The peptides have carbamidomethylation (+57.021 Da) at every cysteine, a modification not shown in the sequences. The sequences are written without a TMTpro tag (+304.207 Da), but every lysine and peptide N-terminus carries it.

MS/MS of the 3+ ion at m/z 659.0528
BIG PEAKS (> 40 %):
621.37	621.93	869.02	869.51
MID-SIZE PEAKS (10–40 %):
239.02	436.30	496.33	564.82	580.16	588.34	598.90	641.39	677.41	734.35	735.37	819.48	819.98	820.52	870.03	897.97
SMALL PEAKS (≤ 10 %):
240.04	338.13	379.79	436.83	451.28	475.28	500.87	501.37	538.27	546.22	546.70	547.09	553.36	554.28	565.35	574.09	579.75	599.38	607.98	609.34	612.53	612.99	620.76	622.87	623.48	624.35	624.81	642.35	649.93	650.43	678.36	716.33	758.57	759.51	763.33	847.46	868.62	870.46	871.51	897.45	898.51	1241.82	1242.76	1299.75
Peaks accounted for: 239.02 [y2], 338.13 [y3], 436.30 [b6++], 451.28 [y4], 475.28 [b2], 500.87 [b7++], 564.82 [b8++], 580.16 [y5], 588.34 [b3], 612.53 [b9-H2O++], 621.37 [b9++], 677.41 [y6], 678.36 [y6 isotope], 716.33 [y7-H2O], 734.35 [y7], 758.57 [b5], 759.51 [b5 isotope], 819.98 [b13++], 847.46 [y8], 869.51 [b14++], 897.97 [b15++], 1241.82 [b9]
Suggested sequence: AVLAVIEQIGPELVGY [probable, 90%]
Formula: C86[13C]7H152N18[15N]2O26
Precursor error: +0.2 ppm
Matched intensity: 46%
Bonds covered: 13 of 15
Organism: Streptomyces formicae
Observed mass: 1974.137 Da
Order not fixed by the main ion series: A1-V2, A4-V5

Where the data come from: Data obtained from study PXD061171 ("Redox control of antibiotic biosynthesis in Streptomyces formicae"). organism=Streptomyces formicae. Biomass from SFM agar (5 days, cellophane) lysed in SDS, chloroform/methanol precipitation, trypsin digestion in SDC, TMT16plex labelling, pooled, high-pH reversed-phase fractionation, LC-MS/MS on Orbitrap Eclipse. The sample: material: whole-cell biomass; medium: SFM agar; time: 5 days growth. The digestion used trypsin. The mass spectrometer used was Orbitrap Eclipse, with CID as the fragmentation method. MS2 resolution: low (0.5 m/z tolerance).